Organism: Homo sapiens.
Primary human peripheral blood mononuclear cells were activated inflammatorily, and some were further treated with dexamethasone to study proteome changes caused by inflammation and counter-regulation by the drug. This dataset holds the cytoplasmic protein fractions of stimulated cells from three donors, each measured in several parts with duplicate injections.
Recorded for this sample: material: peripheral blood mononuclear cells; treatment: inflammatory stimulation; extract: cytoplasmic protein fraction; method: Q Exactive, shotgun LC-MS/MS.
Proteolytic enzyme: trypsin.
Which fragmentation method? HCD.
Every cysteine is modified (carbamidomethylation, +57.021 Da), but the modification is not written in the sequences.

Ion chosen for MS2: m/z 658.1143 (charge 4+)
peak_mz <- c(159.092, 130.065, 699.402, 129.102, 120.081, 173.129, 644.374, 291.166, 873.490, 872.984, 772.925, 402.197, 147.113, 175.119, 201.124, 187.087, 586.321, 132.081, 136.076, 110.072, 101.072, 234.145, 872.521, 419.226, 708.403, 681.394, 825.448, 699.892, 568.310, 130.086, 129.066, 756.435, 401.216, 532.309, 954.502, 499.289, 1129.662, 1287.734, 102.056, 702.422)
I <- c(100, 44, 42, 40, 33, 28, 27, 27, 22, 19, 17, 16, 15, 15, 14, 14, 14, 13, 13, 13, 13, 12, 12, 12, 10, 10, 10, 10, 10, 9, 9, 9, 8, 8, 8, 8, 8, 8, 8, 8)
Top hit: KPSSVSLWSLEQPFRIELIQGSK - secure
Mods: none | Elemental formula: C120H193N31O35 | Monoisotopic mass: 2628.4275 Da | Explained intensity: 77% | Measured neutral mass: 2628.428 Da | Order not fixed by the main ion series: K1-V5, S9-L10, P13-L18
Peak assignments:
101.072	immonium Q
102.056	immonium E
120.081	immonium F
129.102	y1-H2O+
130.086	y1-NH3+
147.113	y1+
159.092	immonium W
173.129	int(SL-CO)
201.124	int(SL)
234.145	y2+
291.166	y3+
401.216	y4-H2O+
402.197	y4-NH3+
419.226	y4+
499.289	b5+
532.309	y5+
568.310	b6-H2O+
586.321	b6+
644.374	y11++
681.394	b7-H2O+
699.402	b7+
699.892	y12-NH3++
708.403	y12++
772.925	y13++
872.984	y15++
873.490	y15++ iso1
954.502	b9-H2O+
1287.734	y11+